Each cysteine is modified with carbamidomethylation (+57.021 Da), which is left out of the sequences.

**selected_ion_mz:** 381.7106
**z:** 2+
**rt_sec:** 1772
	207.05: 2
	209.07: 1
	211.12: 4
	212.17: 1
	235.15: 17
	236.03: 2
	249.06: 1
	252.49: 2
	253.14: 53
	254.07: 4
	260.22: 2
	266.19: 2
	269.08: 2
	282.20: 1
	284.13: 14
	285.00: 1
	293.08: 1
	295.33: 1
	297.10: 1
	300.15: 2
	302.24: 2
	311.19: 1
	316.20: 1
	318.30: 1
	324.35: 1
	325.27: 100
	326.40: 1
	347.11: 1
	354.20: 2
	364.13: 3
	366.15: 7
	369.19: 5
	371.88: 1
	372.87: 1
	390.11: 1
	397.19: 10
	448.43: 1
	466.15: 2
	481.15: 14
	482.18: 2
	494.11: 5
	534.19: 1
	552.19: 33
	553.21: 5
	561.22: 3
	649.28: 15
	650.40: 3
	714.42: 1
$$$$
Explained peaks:
- y2, 253.14
- y3, 366.15
- y4, 481.15
- y5, 552.19
- y6, 649.28
- y6++, 325.27
- b2, 211.12
- b4, 397.19
- y2-H2O, 235.15
- a4, 369.19
- y4 iso1, 482.18
- y5 iso1, 553.21
- y6 iso1, 650.40
Sequence: LPADLPH
Estimated confidence: confident
PTMs: none | Chemical formula: C35H55N9O10 | Error: -0.7 ppm | Neutral mass: 761.407 Da

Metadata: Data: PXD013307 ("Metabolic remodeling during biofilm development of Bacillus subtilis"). The sample was sourced from Bacillus subtilis subsp. subtilis NCIB 3610 = ATCC 6051 = DSM 10. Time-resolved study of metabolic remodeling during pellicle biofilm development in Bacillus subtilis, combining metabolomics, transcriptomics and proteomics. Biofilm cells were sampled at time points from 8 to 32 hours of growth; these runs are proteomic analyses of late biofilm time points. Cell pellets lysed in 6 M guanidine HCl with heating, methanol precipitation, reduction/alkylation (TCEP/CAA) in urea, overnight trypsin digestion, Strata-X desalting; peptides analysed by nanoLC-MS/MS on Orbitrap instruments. Recorded for this sample: strain: NCIB 3610; material: pellicle biofilm cells; time: 32 h. Peptides were produced with trypsin as the protease. Fragmentation: HCD. Low-resolution MS/MS; allow 0.5 m/z on fragment masses.